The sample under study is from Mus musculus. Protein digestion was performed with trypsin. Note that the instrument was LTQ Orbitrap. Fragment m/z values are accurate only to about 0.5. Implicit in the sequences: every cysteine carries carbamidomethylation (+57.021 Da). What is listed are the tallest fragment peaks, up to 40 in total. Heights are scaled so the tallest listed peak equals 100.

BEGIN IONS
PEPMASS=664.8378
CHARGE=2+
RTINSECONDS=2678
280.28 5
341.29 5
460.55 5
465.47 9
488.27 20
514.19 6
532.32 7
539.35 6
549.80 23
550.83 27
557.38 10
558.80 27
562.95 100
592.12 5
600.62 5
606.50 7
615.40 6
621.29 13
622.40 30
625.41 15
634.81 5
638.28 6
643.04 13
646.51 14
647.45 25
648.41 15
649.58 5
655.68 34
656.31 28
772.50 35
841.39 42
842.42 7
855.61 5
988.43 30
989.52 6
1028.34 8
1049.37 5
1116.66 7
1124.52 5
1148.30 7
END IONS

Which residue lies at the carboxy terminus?
Arginine, i.e. R.

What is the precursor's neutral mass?
Using (m/z − 1.00728) × 2, the mass is 1327.661 Da.

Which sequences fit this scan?
  VLQSEFCNAVR(+6.02): almost certain

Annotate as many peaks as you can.
280.28  y2
465.47  y4
625.41  y5
772.50  y6
988.43  y8
1116.66  y9
558.80  y9 2+
615.40  y10 2+
341.29  b3
557.38  b5
1049.37  b9
549.80  y9-H2O 2+
606.50  y10-H2O 2+
539.35  b5-H2O
655.68  parent-H2O 2+
989.52  y8 M+1